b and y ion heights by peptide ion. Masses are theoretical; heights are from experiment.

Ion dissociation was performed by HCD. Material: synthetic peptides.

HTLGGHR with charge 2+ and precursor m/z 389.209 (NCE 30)
BEGIN PEAKS
175.119	55 y1
239.114	49 b2
426.221	27 y4
466.241	3 b5
539.305	91 y5
640.353	100 y6
END PEAKS

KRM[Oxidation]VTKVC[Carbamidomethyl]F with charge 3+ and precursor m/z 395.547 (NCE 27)
BEGIN PEAKS
166.086	100 y1
216.623	3 b3++
266.157	4 b4++
316.681	3 b5++
326.117	38 y2
425.185	6 y3
430.263	27 b7++
432.239	3 b3
510.278	25 b8++
528.770	34 y8++
531.307	3 b4
553.280	20 y4
632.355	9 b5
654.328	33 y5
753.396	7 y6
760.450	5 b6
859.518	3 b7
END PEAKS

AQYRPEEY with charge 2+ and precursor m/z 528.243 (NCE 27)
BEGIN PEAKS
182.081	36 y1
200.103	33 b2
311.124	3 y2
373.185	2 b6++
437.706	6 b7++
519.267	20 b4
537.219	8 y4
693.320	14 y5
745.363	18 b6
856.384	100 y6
874.405	35 b7
984.442	3 y7
END PEAKS

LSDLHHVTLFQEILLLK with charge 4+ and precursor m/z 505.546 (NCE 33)
BEGIN PEAKS
147.113	36 y1
187.144	7 y3++
201.123	13 b2
243.686	6 y4++
260.197	70 y2
316.150	3 b3
352.180	2 b6++
373.281	53 y3
401.714	7 b7++
429.234	3 b4
452.238	49 b8++
486.365	100 y4
508.780	54 b9++
566.293	7 b5
582.314	30 b10++
599.449	43 y5
646.343	28 b11++
703.352	20 b6
710.865	26 b12++
728.492	42 y6
802.421	17 b7
856.550	6 y7
903.468	32 b8
1016.552	28 b9
1163.621	16 b10
END PEAKS